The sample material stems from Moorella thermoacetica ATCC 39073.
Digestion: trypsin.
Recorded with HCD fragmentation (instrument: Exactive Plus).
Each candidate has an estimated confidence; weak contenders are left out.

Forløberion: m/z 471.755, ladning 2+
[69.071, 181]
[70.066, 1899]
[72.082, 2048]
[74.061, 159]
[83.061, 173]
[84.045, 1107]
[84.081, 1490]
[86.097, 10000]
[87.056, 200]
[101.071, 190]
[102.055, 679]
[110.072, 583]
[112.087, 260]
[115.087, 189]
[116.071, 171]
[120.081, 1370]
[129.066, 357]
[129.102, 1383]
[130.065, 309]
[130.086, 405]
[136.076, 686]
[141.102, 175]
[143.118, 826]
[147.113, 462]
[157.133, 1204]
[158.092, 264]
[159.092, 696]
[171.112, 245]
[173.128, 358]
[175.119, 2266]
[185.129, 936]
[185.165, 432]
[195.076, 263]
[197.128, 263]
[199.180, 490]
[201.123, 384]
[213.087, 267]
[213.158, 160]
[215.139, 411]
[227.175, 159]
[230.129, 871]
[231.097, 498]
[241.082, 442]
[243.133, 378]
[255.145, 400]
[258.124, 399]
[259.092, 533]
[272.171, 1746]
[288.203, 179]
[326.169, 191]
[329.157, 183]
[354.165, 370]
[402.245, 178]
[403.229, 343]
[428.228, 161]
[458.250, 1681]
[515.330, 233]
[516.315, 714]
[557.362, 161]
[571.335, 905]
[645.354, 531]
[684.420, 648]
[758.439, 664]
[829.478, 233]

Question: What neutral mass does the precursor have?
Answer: 941.495 Da; that is (m/z − 1.00728) times 2.

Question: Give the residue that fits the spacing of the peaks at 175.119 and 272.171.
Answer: The residue matching the gap of 97.052 is proline (P), residue mass 97.053.

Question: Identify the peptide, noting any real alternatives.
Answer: EELLWPR (prob. 0.99)

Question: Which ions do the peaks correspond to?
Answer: P immonium 70.066, E-H2O immonium 84.045, L/I immonium 86.097, a1 102.055, R-NH3 immonium 112.087, y1-NH3 158.092, W immonium 159.092, y1 175.119, int LL-CO 199.180, int EL-CO 215.139, int LL 227.175, a2 231.097, b2-H2O 241.082, int EL 243.133, y2-NH3 255.145, b2 259.092, y2 272.171, b3-H2O 354.165, y3 458.250, y4 571.335, y5 684.420
Another precursor seems to contribute: LALEIIDR/2 at m/z 471.78, with b2 185.129, y3 403.229, y4 516.315, y5 645.354, y6 758.439, y7 829.478